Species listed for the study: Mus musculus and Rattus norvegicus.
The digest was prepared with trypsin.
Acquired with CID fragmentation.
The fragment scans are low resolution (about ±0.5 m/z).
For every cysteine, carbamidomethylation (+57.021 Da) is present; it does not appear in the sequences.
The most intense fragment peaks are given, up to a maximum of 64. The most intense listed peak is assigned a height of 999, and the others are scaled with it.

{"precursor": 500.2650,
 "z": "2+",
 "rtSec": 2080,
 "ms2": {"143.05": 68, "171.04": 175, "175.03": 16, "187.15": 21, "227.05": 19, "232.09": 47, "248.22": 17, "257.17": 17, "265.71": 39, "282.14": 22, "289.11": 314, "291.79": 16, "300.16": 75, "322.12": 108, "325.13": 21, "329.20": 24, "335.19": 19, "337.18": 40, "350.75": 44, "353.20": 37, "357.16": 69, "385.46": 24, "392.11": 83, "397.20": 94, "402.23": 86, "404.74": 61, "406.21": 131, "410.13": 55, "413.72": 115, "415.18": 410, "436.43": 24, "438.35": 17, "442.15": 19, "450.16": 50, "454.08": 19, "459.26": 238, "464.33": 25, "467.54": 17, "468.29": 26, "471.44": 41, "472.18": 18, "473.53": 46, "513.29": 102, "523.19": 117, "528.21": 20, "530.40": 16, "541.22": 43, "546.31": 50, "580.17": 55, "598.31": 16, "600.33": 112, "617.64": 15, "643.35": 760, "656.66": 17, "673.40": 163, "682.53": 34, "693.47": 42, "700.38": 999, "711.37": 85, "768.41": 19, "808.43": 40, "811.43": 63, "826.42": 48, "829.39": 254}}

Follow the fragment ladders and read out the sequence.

Given a precursor m/z of 500.2650 and a charge of 2+, the neutral mass equals 998.515 Da.

y ladder as read from the C-terminus, with water plus a proton (19.018) as the base:
y2 232.09: +213.07 = a mass that would fit G + R, or N + V
y3 289.11: +57.02 = G
y4 402.23: +113.12 = L/I
y5 459.26: +57.03 = G
y6 546.31: +87.05 = S
y7 643.35: +97.04 = P
y8 700.38: +57.03 = G
y9 829.39: +129.01 = E
Step from the final y ion to the whole peptide (MH+): 170.13 = a mass that would fit A + V, or G + L/I

b series read N-terminus first; origin at a proton (1.007):
b2 171.04: +170.03 = a mass that would fit A + V, or G + L/I
b3 300.16: +129.12 = E
b4 357.16: +57.00 = G
b6 541.22: +184.06 = a mass that would fit A + L/I, or P + S
b7 598.31: +57.09 = G
b8 711.37: +113.06 = L/I
b9 768.41: +57.04 = G
MH+ - H2O - last b ion: 213.10 = a mass that would fit G + R, or N + V

Result: (170.03 Da)EGPSGLG(213.07 Da), incomplete where a mass is shown. L is written for L/I.

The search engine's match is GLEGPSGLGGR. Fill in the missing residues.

- GL: calculated 170.106, observed 170.03
- GR: calculated 213.123, observed 213.07
Total: 998.515 Da calculated, 998.515 Da from the precursor.

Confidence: 0.99
Identified fragments: 143.05 a(2), 171.04 b(2), 232.09 y(2), 282.14 b(3)-H2O, 289.11 y(3), 300.16 b(3), 322.12 y(7)++, 329.20 a(4), 350.75 y(8)++, 357.16 b(4), 402.23 y(4), 406.21 y(9)-H2O++, 415.18 y(9)++, 459.26 y(5), 513.29 a(6), 523.19 b(6)-H2O, 528.21 y(6)-H2O, 541.22 b(6), 546.31 y(6), 580.17 b(7)-H2O, 598.31 b(7), 643.35 y(7), 693.47 b(8)-H2O, 700.38 y(8), 711.37 b(8), 768.41 b(9), 811.43 y(9)-H2O, 829.39 y(9)